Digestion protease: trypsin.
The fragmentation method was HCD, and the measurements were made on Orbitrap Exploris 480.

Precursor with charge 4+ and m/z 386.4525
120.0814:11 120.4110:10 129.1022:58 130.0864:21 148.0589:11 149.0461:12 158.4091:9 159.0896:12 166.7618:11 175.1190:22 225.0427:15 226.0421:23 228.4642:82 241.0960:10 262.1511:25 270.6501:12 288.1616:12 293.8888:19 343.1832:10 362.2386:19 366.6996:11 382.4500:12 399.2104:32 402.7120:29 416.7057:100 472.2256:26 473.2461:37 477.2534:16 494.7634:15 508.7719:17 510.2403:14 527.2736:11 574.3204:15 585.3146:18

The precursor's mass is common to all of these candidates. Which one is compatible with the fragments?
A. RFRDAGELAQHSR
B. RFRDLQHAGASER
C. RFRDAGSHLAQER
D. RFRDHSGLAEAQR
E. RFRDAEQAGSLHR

The peptide is RFRDAGELAQHSR (A).

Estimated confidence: 99%
Labelled peaks:
| m/z | ion |
|---|---|
| 120.08 | imm F |
| 175.12 | y1+ |
| 262.15 | y2+ |
| 288.16 | b4++ |
| 343.18 | b6-H2O++ |
| 399.21 | y3+ |
| 416.71 | b7++ |
| 473.25 | b8++ |
| 508.77 | b9++ |
| 510.24 | y4-NH3+ |
| 527.27 | y4+ |